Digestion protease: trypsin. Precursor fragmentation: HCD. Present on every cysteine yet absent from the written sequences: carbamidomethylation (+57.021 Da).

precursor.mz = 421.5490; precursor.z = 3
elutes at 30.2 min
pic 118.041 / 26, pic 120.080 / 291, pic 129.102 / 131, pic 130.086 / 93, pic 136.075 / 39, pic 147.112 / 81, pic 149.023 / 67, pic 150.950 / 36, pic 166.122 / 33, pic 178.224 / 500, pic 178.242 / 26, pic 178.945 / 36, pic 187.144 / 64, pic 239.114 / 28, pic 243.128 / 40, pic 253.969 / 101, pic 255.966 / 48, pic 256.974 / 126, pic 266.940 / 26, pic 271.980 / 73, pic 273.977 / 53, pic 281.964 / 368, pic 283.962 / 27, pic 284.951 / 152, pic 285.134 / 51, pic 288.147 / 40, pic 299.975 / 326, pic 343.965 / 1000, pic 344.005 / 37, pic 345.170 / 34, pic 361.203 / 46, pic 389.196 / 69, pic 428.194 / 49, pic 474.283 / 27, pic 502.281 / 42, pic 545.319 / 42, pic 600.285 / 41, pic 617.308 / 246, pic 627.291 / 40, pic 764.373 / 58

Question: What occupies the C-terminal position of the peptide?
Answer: K, lysine.

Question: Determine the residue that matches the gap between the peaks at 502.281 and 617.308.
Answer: Observed difference: 115.027. Matching residue: aspartate (D). Residue mass: 115.027.

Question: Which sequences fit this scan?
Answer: RMTLDFHTNK
Conf.: confident

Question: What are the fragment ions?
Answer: 147.112 [y1], 288.147 [b2], 389.196 [b3], 502.281 [b4], 617.308 [b5], 764.373 [b6], 129.102 [y1-H2O], 130.086 [y1-NH3], 345.170 [y3-NH3], 243.128 [b4-NH3++], 600.285 [b5-NH3], 361.203 [a3], 474.283 [a4], 120.080 [immonium F]

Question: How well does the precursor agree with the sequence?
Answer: With a calculated m/z of 421.5485, the error comes to +1.1 ppm.